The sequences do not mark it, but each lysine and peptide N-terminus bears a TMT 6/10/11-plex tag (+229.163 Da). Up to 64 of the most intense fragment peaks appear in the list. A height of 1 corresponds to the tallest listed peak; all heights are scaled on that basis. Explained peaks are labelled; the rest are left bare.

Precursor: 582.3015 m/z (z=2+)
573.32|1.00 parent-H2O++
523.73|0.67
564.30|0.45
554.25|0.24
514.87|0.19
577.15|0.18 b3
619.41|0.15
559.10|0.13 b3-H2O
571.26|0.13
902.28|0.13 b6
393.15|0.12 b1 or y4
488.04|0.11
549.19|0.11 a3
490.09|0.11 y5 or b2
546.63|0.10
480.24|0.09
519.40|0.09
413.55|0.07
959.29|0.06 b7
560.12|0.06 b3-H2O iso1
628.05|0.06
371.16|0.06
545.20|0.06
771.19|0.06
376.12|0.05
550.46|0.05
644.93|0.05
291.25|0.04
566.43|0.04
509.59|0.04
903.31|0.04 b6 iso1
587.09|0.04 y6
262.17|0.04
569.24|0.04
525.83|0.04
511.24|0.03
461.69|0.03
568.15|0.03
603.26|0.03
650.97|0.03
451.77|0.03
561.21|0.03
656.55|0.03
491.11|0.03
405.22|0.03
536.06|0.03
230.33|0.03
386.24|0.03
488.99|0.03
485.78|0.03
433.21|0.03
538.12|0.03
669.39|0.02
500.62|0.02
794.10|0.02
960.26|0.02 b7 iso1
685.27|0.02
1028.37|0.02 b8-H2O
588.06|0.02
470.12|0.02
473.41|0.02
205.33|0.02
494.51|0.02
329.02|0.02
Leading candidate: YPSPPMGSV
Reliability: 0.99
Molecular formula: C50[13C]4H83N10[15N]O15S
Theoretical neutral mass: 1162.5895 Da
Mass error: -0.9 ppm
Cleavages seen: 3 of 8
Precursor neutral mass: 1162.588 Da
Termini: one end was not made by the enzyme

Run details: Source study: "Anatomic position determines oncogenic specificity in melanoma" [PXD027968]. Organism of origin: Homo sapiens. Recorded for this sample: strain: WM3918; material: melanoma cells; genotype: CRKL overexpression; extract: anti-V5 immunoprecipitation; multiplexed groups: V5-tagged CRKL bait (6 replicates) and untagged CRKL control (5 replicates). Cleavage enzyme: trypsin. Mass spectrometer: Orbitrap Fusion Lumos. Fragmentation method: CID. MS2 resolution: low (0.5 m/z tolerance).